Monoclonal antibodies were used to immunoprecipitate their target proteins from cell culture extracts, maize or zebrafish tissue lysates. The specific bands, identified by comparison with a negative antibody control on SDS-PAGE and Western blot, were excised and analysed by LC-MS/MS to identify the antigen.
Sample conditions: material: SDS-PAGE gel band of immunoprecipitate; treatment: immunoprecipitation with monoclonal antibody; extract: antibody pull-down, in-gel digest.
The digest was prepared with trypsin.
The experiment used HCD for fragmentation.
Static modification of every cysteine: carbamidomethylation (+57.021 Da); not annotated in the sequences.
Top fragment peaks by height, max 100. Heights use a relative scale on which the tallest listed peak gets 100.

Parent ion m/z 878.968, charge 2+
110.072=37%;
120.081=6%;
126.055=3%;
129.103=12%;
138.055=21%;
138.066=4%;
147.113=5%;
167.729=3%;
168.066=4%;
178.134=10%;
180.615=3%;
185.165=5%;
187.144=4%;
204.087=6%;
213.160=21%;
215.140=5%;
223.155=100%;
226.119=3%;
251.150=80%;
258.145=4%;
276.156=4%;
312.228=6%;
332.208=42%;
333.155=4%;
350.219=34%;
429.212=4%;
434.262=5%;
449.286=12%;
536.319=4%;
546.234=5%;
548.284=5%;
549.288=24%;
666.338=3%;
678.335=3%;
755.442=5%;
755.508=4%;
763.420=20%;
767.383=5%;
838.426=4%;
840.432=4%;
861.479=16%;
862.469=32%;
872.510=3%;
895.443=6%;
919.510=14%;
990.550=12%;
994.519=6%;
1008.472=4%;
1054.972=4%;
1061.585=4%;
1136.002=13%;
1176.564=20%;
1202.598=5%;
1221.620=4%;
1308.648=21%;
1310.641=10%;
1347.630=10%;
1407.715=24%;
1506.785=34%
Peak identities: 147.113 -> y1 +K | 276.156 -> y2 +E | 549.288 -> y5 +SSV | 763.420 -> y7 +TI | 919.510 -> y9 +GV | 990.550 -> y10 +A | 1061.585 -> y11 +A | 1221.620 -> y12 +C | 1308.648 -> y13 +S | 1407.715 -> y14 +V | 1506.785 -> y15 +V | 251.150 -> b2 +HI | 350.219 -> b3 +V | 449.286 -> b4 +V | 536.319 -> b5 +S | 767.383 -> b7 +CA | 838.426 -> b8 +A | 895.443 -> b9 +G | 994.519 -> b10 +V | 548.284 -> b11^2 +T | 129.103 -> y1-18 | 258.145 -> y2-18 | 332.208 -> b3-18 | 678.335 -> b6-18 | 223.155 -> a2 | 185.165 -> internal IV-28 | 187.144 -> internal TI-28 | 213.160 -> internal IV | 215.140 -> internal TI | 312.228 -> internal IVV | 110.072 -> immonium H
Match: HIVVSCAAGVTISSVEK
Assignment confidence: firm
Runners-up: none
Modifications: only the fixed ones; Chemical formula: C75H129N21O25S; Calculated mass: 1755.9189 Da; Bond coverage: 13 of 16; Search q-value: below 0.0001; From protein: Pyrroline-5-carboxylate reductase 2 (PYCR2, Q96C36); Location: 90-106; Taxon: Homo sapiens; Measured neutral mass: 1755.921 Da; Order not shown by the fragments: H1-I2, S13-V15